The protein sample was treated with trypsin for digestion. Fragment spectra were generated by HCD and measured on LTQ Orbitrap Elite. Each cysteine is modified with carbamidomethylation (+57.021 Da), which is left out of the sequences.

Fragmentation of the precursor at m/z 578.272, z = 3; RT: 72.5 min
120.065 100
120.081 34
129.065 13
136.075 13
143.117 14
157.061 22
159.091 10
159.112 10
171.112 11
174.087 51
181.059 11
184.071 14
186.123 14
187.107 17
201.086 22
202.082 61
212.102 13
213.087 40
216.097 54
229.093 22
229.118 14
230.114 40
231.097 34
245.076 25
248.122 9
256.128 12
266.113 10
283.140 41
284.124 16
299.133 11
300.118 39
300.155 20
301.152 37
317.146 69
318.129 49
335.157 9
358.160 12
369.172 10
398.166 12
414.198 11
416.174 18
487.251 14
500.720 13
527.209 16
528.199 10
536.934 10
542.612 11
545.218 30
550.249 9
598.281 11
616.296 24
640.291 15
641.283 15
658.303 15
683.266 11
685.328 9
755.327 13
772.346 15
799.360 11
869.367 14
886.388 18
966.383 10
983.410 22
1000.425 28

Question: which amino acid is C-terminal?
The residue is threonine (T).

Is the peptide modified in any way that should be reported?
No.

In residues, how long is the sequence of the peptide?
16 residues.

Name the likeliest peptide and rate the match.
* NSVDELNNNVEAVSQT	very high, 99%

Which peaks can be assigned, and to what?
120.065: y1, 143.117: internal AV-CO, 159.112: internal SV-CO, 171.112: internal AV, 174.087: a2, 184.071: b2-H2O, 187.107: internal SV, 201.086: internal EA, 202.082: b2, 216.097: internal SQ, 229.093: internal NN, 229.118: internal VE, 230.114: y2-H2O, 231.097: y2-NH3, 245.076: internal DE, 248.122: y2, 283.140: b3-H2O, 284.124: b3-NH3, 300.155: internal VEA, 301.152: b3, 317.146: y3-H2O, 318.129: y3-NH3, 335.157: y3, 358.160: internal DEL, 398.166: b4-H2O, 414.198: internal NVEA, 416.174: b4, 487.251: y5-H2O, 527.209: b5-H2O, 528.199: b5-NH3, 545.218: b5, 616.296: y6-H2O, 640.291: b6-H2O, 641.283: b6-NH3, 658.303: b6, 755.327: b7-NH3, 772.346: b7, 869.367: b8-NH3, 886.388: b8, 983.410: b9-NH3, 1000.425: b9

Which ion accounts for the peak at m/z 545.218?
For m/z 545.218, the assignment is b5: the first 5 residues (NSVDE), charge 1+.

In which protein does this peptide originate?
Fibrinogen beta chain (FGB, P02675), residues 125 to 140.

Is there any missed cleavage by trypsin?
None.

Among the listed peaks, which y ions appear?
y1, y2 and y3.